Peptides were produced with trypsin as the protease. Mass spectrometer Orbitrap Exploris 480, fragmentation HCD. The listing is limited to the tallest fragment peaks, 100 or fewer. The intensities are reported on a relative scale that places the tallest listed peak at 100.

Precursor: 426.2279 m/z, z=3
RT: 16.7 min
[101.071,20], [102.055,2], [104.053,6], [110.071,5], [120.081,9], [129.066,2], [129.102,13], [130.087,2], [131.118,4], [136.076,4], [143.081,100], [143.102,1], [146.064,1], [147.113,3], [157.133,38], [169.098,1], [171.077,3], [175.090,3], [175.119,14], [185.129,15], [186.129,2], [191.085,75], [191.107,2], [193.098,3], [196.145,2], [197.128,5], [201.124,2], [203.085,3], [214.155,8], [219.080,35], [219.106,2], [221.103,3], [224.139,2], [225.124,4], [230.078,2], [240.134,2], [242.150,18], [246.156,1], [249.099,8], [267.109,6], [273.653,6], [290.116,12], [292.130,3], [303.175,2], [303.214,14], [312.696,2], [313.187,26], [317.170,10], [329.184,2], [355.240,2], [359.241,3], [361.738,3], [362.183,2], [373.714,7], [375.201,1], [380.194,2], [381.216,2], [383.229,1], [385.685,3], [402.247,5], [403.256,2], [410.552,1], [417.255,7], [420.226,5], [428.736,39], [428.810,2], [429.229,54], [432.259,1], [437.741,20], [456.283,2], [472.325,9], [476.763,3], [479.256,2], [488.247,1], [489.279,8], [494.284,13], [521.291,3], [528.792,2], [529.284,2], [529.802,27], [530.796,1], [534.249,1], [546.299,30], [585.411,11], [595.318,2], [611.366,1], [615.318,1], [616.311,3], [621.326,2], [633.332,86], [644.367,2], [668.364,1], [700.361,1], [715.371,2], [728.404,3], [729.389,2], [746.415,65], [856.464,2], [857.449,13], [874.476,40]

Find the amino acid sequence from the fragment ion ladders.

With a charge of 3+, the precursor at m/z 426.2279 amounts to 1275.662 Da as a neutral molecule.

y ladder (C-terminus first), start = water + proton (19.018):
y1 175.119: +156.101 = R
y2 303.214: +128.095 = K
y3 432.259: +129.045 = E
y4 489.279: +57.020 = G
y5 546.299: +57.020 = G
y6 633.332: +87.033 = S
y7 746.415: +113.083 = L/I
y8 874.476: +128.061 = Q
Spacing between the final y ion and MH+: 402.19 = a stretch of undetermined residues

In the b series, reading runs from the N-terminus and begins at a proton (1.007):
b2 219.080: +218.073 = perhaps A + M(+15.99), or M + S (order unknown)
b3 290.116: +71.036 = A

Across the two ladders, b 290.116 to the complement of y 874.476: 113.08 = L/I

So far the sequence reads <218.073>ALQLSGGEKR, with masses in place of the unread parts. L = Leu or Ile.

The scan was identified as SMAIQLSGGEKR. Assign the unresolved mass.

SM weighs 218.073, for the gap of 218.073.
Calculated mass 1275.661 Da; observed 1275.662 Da.

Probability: 0.99
Fragment assignments:
mz,ion
101.071,imm. Q
102.055,imm. E
104.053,imm. M
157.133,AI-CO internal
175.090,MA-CO internal
175.119,y1
185.129,AI internal
191.085,a2
201.124,LS internal
203.085,MA internal
214.155,IQ-CO internal
219.080,b2
242.150,IQ internal
273.653,y5(2+)
290.116,b3
303.214,y2
313.187,AIQ internal
317.170,y6(2+)
329.184,QLS internal
373.714,y7(2+)
420.226,parent-H2O(3+)
428.736,y8-H2O(2+)
429.229,y8-NH3(2+)
432.259,y3
437.741,y8(2+)
489.279,y4
494.284,y9(2+)
521.291,y10-NH3(2+)
529.802,y10(2+)
546.299,y5
595.318,y11(2+)
615.318,y6-H2O
616.311,y6-NH3
633.332,y6
728.404,y7-H2O
729.389,y7-NH3
746.415,y7
856.464,y8-H2O
857.449,y8-NH3
874.476,y8